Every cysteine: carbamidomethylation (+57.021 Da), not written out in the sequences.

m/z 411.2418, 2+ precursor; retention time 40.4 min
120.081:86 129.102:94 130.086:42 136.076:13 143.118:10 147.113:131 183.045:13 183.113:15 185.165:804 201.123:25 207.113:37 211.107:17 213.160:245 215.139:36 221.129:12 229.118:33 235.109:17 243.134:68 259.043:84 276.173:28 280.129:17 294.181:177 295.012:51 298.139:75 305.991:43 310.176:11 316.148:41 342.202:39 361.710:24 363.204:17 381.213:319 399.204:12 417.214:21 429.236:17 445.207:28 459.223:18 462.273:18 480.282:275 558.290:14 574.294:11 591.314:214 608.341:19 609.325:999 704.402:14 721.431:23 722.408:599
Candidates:
  VLQ(deam)VSFK, probability 0.99
Modified residues: deamidation on Q3 | Formula: C39H64N8O11 | Intensity explained: 91% | Cleavages seen: 6 of 6
Peak identities:
  120.081 immonium F
  129.102 y1-H2O
  130.086 y1-NH3
  147.113 y1
  185.165 a2
  201.123 int(Q(deam)V-CO)
  207.113 int(SF-CO)
  213.160 b2
  215.139 int(LQ(deam)-CO)
  229.118 int(Q(deam)V)
  235.109 int(SF)
  243.134 int(LQ(deam))
  276.173 y2-H2O
  294.181 y2
  298.139 int(Q(deam)VS-H2O)
  316.148 int(Q(deam)VS)
  342.202 b3
  361.710 y6(2+)
  363.204 y3-H2O
  381.213 y3
  429.236 int(LQ(deam)VS)
  462.273 y4-H2O
  480.282 y4
  591.314 y5-H2O
  609.325 y5
  704.402 y6-H2O
  722.408 y6

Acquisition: Species of origin: Homo sapiens. Protein cleavage by trypsin. Frag. method: HCD.